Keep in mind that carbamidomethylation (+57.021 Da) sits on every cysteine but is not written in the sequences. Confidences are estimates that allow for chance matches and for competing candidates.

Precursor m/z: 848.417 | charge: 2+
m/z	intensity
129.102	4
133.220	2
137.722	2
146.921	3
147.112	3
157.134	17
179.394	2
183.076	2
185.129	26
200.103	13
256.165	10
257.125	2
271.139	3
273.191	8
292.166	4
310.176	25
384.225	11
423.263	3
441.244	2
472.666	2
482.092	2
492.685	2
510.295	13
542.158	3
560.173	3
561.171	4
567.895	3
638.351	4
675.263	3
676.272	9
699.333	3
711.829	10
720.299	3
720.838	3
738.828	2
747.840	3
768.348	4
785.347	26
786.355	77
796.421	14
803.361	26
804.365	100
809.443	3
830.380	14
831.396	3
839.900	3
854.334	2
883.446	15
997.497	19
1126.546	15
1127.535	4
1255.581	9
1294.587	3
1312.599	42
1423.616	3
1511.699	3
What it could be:
1. LAAQGEENSGTQSIYK (confidence 0.99)
Modified residues: none; Share of listed intensity explained: 48%; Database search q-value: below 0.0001; Source protein: Uncharacterized oxidoreductase YkwC (ykwC, O34948); Measured neutral mass: 1694.819 Da
Peak assignments:
129.102	4	y1-H2O
133.220	2	?
137.722	2	?
146.921	3	?
147.112	3	y1
157.134	17	a2
179.394	2	?
183.076	2	?
185.129	26	b2
200.103	13	internal AQ
256.165	10	b3
257.125	2	internal AQG
271.139	3	internal AAQ
273.191	8	?
292.166	4	y2-H2O
310.176	25	y2
384.225	11	b4
423.263	3	y3
441.244	2	b5
472.666	2	?
482.092	2	?
492.685	2	?
510.295	13	y4
542.158	3	?
560.173	3	?
561.171	4	?
567.895	3	?
638.351	4	y5
675.263	3	?
676.272	9	?
699.333	3	b7
711.829	10	y13-H2O++
720.299	3	?
720.838	3	y13++
738.828	2	?
747.840	3	y14-NH3++
768.348	4	?
785.347	26	?
786.355	77	?
796.421	14	y7
803.361	26	?
804.365	100	?
809.443	3	?
830.380	14	?
831.396	3	?
839.900	3	p-NH3++
854.334	2	?
883.446	15	y8
997.497	19	y9
1126.546	15	y10
1127.535	4	?
1255.581	9	y11
1294.587	3	y12-H2O
1312.599	42	y12
1423.616	3	y13-NH3
1511.699	3	y14

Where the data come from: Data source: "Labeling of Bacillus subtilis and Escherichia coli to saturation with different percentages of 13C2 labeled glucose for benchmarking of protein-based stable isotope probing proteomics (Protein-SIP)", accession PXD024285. The study's record names Escherichia coli and Bacillus subtilis subsp. subtilis 6051-HGW. Recorded for this sample: strain: ATCC 6051; material: cells; medium: Bacillus minimal medium with glucose; treatment: glucose-2-13C labeling; dose: 0% 13C2 glucose (natural abundance). Proteins were subjected to digestion with trypsin. Acquisition details: instrument Q Exactive Plus, fragmentation HCD.